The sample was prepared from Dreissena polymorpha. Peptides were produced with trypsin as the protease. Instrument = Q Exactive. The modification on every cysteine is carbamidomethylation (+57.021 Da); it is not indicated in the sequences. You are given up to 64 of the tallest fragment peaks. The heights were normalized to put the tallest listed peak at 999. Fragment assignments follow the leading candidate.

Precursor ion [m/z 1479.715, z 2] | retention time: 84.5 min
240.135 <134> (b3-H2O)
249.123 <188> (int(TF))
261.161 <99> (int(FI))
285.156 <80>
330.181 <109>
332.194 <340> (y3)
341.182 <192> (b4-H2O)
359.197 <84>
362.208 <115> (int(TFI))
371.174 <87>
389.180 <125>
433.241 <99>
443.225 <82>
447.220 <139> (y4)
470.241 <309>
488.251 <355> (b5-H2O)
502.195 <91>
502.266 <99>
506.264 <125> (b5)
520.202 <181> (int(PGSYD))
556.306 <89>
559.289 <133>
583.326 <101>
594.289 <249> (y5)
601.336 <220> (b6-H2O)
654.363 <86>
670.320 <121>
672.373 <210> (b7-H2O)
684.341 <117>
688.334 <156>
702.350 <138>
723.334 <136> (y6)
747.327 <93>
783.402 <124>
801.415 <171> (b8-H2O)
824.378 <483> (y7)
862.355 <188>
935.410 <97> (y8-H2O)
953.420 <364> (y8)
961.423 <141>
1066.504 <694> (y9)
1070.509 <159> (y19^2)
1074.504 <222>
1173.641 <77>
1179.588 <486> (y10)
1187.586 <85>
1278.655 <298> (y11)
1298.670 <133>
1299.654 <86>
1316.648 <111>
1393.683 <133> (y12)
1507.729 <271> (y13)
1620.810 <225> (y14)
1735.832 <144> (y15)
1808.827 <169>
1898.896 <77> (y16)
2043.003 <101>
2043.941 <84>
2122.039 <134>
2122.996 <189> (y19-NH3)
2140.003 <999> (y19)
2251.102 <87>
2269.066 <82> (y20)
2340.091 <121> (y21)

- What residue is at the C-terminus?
  Lysine, K.

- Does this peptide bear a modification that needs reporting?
  No, nothing to report.

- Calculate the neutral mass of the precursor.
  2957.415 Da, found by subtracting 1.00728 from the m/z and multiplying the difference by 2.

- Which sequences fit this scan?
  GTVTFIAEPGSYDINDVILETEFDGQK 99%

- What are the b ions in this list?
  b5.

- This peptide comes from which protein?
  H(+)-transporting two-sector ATPase (DPMN_076051, A0A9D3YIE1), residues 179 to 205.